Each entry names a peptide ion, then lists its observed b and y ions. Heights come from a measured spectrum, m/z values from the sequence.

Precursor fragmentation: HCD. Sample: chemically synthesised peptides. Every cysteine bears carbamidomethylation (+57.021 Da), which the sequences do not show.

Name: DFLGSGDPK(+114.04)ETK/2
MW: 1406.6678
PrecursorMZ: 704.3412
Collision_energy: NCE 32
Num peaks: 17
147.113 30 y1
248.160 70 y2
263.103 699 b2
376.187 80 b3
377.203 40 y3
433.208 40 b4
488.241 30 y8 2+
516.751 40 y9 2+
520.240 10 b5
573.293 60 y10 2+
619.341 40 y4
716.394 999 y5
831.421 60 y6
888.442 180 y7
975.474 210 y8
1032.496 729 y9
1145.580 130 y10

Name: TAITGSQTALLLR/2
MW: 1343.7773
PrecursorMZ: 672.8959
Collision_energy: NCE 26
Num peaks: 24
173.092 410 b2
175.119 80 y1
286.176 270 b3
288.203 100 y2
387.224 200 b4
401.287 120 y3
444.245 30 b5
514.371 90 y4
530.311 190 y10 2+
531.277 20 b6
585.408 120 y5
586.854 370 y11 2+
622.372 10 y12 2+
659.336 30 b7
686.456 210 y6
760.384 20 b8
814.515 150 y7
831.421 20 b9
901.547 220 y8
944.505 20 b10
958.568 719 y9
1057.589 10 b11
1059.616 999 y10
1172.700 120 y11

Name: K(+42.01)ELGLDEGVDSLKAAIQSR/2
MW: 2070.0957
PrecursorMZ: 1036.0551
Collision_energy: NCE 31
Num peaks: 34
175.119 180 y1
262.151 170 y2
300.155 999 b2
390.210 420 y3
413.239 500 b3
470.261 270 b4
503.294 270 y4
574.331 529 y5
583.345 140 b5
622.852 90 y12 2+
645.368 909 y6
687.373 280 y13 2+
698.372 230 b6
744.886 250 y14 2+
773.463 539 y7
801.428 130 y15 2+
827.415 80 b7
829.939 599 y16 2+
884.436 30 b8
886.481 879 y17 2+
951.002 180 y18 2+
973.579 839 y9
983.504 50 b9
1088.606 819 y10
1098.531 100 b10
1187.674 230 y11
1244.696 919 y12
1373.738 609 y13
1488.765 769 y14
1497.780 90 b14
1568.817 80 b15
1601.849 150 y15
1658.871 430 y16
1771.955 150 y17

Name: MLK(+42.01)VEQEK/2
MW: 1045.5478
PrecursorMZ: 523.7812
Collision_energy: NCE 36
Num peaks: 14
147.113 130 y1
245.132 140 b2
276.155 150 y2
386.207 220 b6 2+
401.719 120 y6 2+
404.214 190 y3
415.237 370 b3
458.261 80 y7 2+
514.306 30 b4
533.257 539 y4
632.325 879 y5
643.348 10 b5
802.430 999 y6
915.515 280 y7

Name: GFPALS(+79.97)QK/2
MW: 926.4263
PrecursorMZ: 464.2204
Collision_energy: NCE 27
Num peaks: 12
147.113 200 y1
205.097 130 b2
275.171 40 y2
302.150 20 b3
362.175 999 y6 2+
373.187 10 b4
435.710 60 y7 2+
442.170 40 y3
486.271 10 b5
555.254 40 y4
626.291 40 y5
723.344 549 y6